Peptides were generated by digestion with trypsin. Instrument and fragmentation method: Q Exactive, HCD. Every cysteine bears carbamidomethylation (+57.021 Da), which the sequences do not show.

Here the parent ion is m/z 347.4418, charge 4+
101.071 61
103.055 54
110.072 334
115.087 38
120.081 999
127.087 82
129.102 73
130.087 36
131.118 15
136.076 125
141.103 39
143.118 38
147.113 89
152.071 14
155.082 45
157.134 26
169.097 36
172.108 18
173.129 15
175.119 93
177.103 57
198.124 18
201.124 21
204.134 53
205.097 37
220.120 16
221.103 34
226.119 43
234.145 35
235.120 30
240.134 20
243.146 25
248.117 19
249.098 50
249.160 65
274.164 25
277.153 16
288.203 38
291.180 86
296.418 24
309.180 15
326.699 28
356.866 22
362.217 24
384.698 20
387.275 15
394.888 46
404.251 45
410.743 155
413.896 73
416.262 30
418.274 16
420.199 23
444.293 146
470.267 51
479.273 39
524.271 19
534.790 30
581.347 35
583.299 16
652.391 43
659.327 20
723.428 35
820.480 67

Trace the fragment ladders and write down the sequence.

At charge 4+, a precursor m/z of 347.4418 gives a neutral mass of 1385.738 Da.

y series read C-terminus first; origin at water plus a proton (19.018):
y1 175.119: +156.101 = R
y2 288.203: +113.084 = L/I
y3 387.275: +99.072 = V
y4 444.293: +57.018 = G
y5 581.347: +137.054 = H
y6 652.391: +71.044 = A
y7 723.428: +71.037 = A
y8 820.480: +97.052 = P
The gap from the last y ion to the whole peptide (MH+) is 566.27, which corresponds to a gap, left open

What the steps support is [566.27 Da]PAAHGVLR; they leave the rest open. Any L could be I.

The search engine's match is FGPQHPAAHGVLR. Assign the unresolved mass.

566.27 Da is FGPQH, whose residues add up to 566.260.
Calculated mass 1385.732 Da; observed 1385.738 Da.

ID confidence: 99%
Peak labels:
120.081	immonium F
110.072	immonium H
410.743	y8++
444.293	y4+
175.119	y1+
291.180	y5++
127.087	GP-CO internal
413.896	y12+++
820.480	y8+
101.071	immonium Q
177.103	a2+
394.888	y11+++
155.082	GP internal
226.119	PQ internal
652.391	y6+
141.103	PA-CO internal
479.273	y9++
288.203	y2+
205.097	b2+
169.097	PA internal
581.347	y5+
723.428	y7+
235.120	HP internal
534.790	y10-NH3++
326.699	y6++
274.164	y8+++
296.418	y11++++
362.217	y7++
420.199	GPQH internal
240.134	PAA internal
198.124	PQ-CO internal
387.275	y3+